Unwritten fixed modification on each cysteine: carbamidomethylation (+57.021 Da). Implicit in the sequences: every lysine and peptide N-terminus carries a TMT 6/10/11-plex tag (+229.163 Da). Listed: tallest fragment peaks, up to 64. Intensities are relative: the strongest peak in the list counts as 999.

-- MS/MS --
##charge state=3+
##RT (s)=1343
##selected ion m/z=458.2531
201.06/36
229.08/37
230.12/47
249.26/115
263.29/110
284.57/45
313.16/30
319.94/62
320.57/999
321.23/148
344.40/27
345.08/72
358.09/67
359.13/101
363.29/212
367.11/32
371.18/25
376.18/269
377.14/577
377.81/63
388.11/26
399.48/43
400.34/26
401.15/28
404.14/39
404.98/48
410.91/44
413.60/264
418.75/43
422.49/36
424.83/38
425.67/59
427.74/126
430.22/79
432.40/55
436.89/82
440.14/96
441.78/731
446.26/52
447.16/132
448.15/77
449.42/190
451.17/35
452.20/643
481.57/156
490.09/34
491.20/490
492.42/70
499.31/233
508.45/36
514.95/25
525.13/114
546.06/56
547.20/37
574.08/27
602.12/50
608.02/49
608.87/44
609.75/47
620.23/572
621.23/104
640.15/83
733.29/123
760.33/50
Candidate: ASHDLEDK
Confidence: 98%
Modifications: only the fixed ones
Error: -1.8 ppm
Cleavages seen: 6 of 7
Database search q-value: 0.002
Protein match: Ubiquitin carboxyl-terminal hydrolase 25 (Usp25, P57080)
Organism: Mus musculus
Order taken from the database: A1-S2
Interpreted peaks:
  320.57 b4 2+
  441.78 b6 2+
  452.20 prec-H2O 3+
  377.14 b5 2+
  620.23 y3
  491.20 y2
  376.18 y1
  499.31 b7 2+
  733.29 y4
  525.13 b3
  263.29 b3 2+
  621.23 y3 M+1
  359.13 y1-NH3
  640.15 b4
  367.11 y4 2+
  388.11 b2

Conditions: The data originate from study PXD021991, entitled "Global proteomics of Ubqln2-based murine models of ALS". Species in the dataset: Homo sapiens and Mus musculus. Experimental condition: material: hippocampus; tmt channels: Ubqln2 knockout and wild type littermates mixed; method: TMT10-plex SPS-MS3, Orbitrap Fusion; fraction: 7. Protease for the digest: trypsin. Fragmentation mode: CID. Low-resolution MS/MS; allow 0.5 m/z on fragment masses.